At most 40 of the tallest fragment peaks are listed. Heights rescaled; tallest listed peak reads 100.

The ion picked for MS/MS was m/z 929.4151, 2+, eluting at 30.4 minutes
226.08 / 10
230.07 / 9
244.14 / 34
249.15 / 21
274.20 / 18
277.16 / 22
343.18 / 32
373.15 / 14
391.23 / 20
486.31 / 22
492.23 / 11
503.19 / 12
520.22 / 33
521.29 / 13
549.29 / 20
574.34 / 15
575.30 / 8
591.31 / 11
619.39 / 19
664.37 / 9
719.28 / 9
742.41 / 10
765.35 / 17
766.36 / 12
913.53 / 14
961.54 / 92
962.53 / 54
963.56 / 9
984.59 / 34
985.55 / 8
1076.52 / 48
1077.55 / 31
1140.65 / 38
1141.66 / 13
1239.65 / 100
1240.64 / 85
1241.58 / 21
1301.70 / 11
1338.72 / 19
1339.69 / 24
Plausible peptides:
* FENEVYDPVTDSWEK - 99%
PTMs: none
Formula: C84H116N18O30
Calculated mass: 1856.8105 Da
Precursor mass error: +2.8 ppm
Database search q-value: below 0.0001
Protein: Kelch repeat protein (Nmar_1666, A9A1P7)
Protein positions: 157-171
Observed mass: 1856.816 Da
Residues whose order the peaks leave open: F1-E2, P8-T10, S12-K15
Peak assignments:
249.15  a2
277.16  b2
373.15  b3-18
391.23  b3
492.23  a4
503.19  b4-17
520.22  b4
521.29  b4 isotope
549.29  y4
591.31  a5
619.39  b5
664.37  y5
765.35  y6 or b6-17
961.54  y8
962.53  y8 isotope
1076.52  y9
1077.55  y9 isotope
1239.65  y10
1240.64  y10 isotope
1338.72  y11

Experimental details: Sampled organism(s): Nitrosopumilus maritimus SCM1. Experimental condition: strain: SCM1; material: whole cells; medium: trace metal clean medium with 1 mM ammonia. The proteins underwent trypsin digestion. These spectra were measured on Orbitrap Fusion. Fragment m/z values are accurate only to about 0.5.